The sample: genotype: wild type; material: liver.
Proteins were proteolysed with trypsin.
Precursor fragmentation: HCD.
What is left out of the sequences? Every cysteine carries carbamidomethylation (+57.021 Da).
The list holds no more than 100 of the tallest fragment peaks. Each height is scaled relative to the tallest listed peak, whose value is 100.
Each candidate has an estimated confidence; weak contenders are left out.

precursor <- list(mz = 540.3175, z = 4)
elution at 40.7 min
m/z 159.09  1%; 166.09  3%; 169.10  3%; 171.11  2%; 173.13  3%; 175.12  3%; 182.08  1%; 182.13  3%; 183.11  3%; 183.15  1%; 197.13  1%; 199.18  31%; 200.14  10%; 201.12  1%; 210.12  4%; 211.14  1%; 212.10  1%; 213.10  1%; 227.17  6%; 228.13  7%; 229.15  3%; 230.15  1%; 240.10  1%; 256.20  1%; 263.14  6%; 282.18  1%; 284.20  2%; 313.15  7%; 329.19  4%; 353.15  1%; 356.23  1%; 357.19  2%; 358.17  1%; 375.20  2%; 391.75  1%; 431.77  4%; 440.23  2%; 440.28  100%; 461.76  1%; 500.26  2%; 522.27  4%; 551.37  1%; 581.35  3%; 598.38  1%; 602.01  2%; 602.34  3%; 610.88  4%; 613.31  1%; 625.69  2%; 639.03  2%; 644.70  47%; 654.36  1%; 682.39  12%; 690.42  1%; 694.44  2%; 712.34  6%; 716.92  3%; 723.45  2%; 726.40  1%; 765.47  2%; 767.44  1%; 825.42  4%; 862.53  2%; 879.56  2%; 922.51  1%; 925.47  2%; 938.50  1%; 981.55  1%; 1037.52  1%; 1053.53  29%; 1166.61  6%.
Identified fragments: 175.12 = y1+ | 329.19 = y3+ | 598.38 = y5+ | 356.23 = y6++ | 391.75 = y7++ | 879.56 = y8+ | 440.28 = y8++ | 610.88 = y11++ | 716.92 = y13++ | 602.01 = y16+++ | 625.69 = y17+++ | 644.70 = y18+++ | 682.39 = y19+++ | 227.17 = b2+ | 284.20 = b3+ | 938.50 = b9+ | 581.35 = y5-NH3+ | 694.44 = y6-NH3+ | 765.47 = y7-NH3+ | 862.53 = y8-NH3+ | 431.77 = y8-NH3++ | 199.18 = a2+ | 256.20 = a3+ | 169.10 = PA internal | 171.11 = IG internal | 282.18 = PAI internal | 551.37 = PAILR internal | 602.34 = y16+++ 13C
Possible identities:
1. IIGATNRPDIIDPAILRPGR [high, 99%]
Modifications: none
Calculated monoisotopic mass: 2157.2382 Da
Precursor mass error: +1.2 ppm
Bond coverage: 12 of 19
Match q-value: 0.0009
Termini: one end was not made by the enzyme